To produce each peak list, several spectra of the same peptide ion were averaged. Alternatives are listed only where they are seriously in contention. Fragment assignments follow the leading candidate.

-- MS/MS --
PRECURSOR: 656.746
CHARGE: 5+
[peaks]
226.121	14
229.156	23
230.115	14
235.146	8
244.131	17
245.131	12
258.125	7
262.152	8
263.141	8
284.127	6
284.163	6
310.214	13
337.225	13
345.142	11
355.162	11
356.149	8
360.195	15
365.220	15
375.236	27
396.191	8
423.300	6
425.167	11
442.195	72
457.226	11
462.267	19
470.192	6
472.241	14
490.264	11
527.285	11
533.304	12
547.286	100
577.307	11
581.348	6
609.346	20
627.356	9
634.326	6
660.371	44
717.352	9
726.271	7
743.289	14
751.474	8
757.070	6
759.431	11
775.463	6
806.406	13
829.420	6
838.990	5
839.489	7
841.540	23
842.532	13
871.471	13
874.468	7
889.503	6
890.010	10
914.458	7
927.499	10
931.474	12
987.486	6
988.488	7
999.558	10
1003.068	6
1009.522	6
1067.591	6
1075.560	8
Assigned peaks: 262.152 is y2 +SR, 375.236 is y3 +L, 490.264 is y4 +D, 547.286 is y5 +G, 660.371 is y6 +I, 874.468 is y8 +DV, 751.474 is b7, 838.990 is b15++, 914.458 is y9-NH3, 310.214 is int. PVL, 356.149 is int. PEE, 423.300 is int. PVLL, 457.226 is int. VEVE, 839.489 is b15++ iso1
First choice: AKPVLLEPIMKVEVETPEEN(deam)TGDVIGDLSR
Match probability: 90%
Monoisotopic mass: 3278.6956 Da
Matched intensity: 31%
Backbone bonds with an ion: 8 of 29
Source protein: Elongation factor G (fusA, P0A6M8)
Position in protein: 608-637
Organism: Escherichia coli
Order taken from the database: A1-E7, P8-E15, T16-G22, D23-V24, S29-R30

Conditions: The material is from Escherichia coli. Fragmentation was carried out by HCD.